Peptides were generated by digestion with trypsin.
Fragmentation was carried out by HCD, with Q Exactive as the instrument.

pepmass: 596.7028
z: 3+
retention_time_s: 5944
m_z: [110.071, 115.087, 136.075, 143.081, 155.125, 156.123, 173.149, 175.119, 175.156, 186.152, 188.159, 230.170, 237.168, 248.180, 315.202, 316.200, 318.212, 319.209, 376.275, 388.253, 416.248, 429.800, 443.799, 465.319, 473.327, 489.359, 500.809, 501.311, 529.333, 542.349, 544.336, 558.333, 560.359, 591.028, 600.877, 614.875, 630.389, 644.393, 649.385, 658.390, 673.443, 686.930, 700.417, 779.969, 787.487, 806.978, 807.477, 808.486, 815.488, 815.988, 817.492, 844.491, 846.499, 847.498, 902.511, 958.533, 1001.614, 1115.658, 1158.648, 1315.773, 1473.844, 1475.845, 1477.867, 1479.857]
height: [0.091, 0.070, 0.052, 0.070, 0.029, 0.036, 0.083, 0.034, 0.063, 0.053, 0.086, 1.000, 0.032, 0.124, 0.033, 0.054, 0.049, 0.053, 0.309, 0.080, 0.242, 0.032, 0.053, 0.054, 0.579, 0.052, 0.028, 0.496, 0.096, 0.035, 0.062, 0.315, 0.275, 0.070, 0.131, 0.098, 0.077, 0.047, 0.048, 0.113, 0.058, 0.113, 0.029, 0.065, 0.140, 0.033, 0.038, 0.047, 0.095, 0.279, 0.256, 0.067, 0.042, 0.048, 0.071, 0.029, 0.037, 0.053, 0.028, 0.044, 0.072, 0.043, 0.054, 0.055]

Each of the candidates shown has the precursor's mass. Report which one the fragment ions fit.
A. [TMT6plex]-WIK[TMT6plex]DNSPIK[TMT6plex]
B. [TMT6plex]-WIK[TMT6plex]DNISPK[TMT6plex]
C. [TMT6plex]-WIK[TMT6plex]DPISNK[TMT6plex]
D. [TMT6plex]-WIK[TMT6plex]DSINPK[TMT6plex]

The answer is B. A count of matched b and y ions gives 14 for A, 19 for B, 10 for C and 14 for D.

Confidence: 0.99
Peak labels: {"whole tag": 230.17, "y2++": 237.17, "y1": 376.28, "a1": 388.25, "b1": 416.25, "b3++": 443.80, "y2": 473.33, "b4++": 501.31, "b2": 529.33, "y3-H2O": 542.35, "b5++": 558.33, "y3": 560.36, "precursor-NH3+++": 591.03, "b6++": 614.88, "y7++": 630.39, "b7-H2O++": 649.39, "b7++": 658.39, "y4": 673.44, "y8++": 686.93, "internal IK[TMT6plex]DN": 700.42, "y5": 787.49, "y6": 902.51, "b4": 1001.61, "b5": 1115.66, "b7": 1315.77}